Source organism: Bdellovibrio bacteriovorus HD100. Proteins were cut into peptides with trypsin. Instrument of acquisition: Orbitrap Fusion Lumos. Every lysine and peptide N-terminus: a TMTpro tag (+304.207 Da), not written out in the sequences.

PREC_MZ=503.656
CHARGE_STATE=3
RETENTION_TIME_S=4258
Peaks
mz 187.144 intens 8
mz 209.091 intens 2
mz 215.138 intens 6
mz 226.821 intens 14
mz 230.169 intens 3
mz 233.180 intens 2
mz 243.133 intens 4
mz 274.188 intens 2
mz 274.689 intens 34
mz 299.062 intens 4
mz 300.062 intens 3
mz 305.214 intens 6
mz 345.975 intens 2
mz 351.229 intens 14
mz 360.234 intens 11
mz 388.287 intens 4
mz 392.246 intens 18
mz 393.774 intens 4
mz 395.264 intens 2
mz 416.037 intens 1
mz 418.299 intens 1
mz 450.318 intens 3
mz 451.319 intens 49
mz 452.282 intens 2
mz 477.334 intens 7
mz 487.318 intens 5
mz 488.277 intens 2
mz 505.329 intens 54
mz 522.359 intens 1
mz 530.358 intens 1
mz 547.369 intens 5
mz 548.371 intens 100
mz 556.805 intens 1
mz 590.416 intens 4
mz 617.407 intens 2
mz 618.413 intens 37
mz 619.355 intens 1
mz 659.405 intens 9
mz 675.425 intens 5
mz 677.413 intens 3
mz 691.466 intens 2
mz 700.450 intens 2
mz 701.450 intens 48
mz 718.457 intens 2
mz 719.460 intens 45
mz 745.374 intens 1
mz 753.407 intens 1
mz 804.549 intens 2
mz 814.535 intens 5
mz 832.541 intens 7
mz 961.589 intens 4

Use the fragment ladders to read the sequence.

For the precursor at m/z 503.656 in charge state 3+, the neutral mass is 1507.946 Da.

y ions, from the C-terminus, starting at water plus a proton (19.018):
y1 451.319: +432.301 = K(+304.21)
y2 548.371: +97.052 = P
y3 677.413: +129.042 = E
Whole peptide (MH+) minus the last y ion: 831.54 = unidentified residues

b fragments, read from the N-terminus, starting with one proton (1.007):
b1 392.246: +391.239 = S with the terminal +304.21
b2 505.329: +113.083 = L/I
b3 618.413: +113.084 = L/I
b4 719.460: +101.047 = T
b5 832.541: +113.081 = L/I
b6 961.589: +129.048 = E
How far from the last b ion to MH+ minus water? 529.35 = a mass that would fit K(+304.21) + P

Matched to SIITLEPK, 1507.947 Da calc. Telling L from I takes more than these masses.

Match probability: 99%
Fragment annotation: IT-CO internal (187.144), IT internal (215.138), LE internal (243.133), y2 2+ (274.689), tag ion (305.214), b1 (392.246), y1 (451.319), a2 (477.334), b2-H2O (487.318), b2 (505.329), y2-H2O (530.358), y2 (548.371), a3 (590.416), b3 (618.413), y3-H2O (659.405), y3 (677.413), a4 (691.466), b4-H2O (701.450), b4 (719.460), a5 (804.549), b5-H2O (814.535), b5 (832.541), b6 (961.589)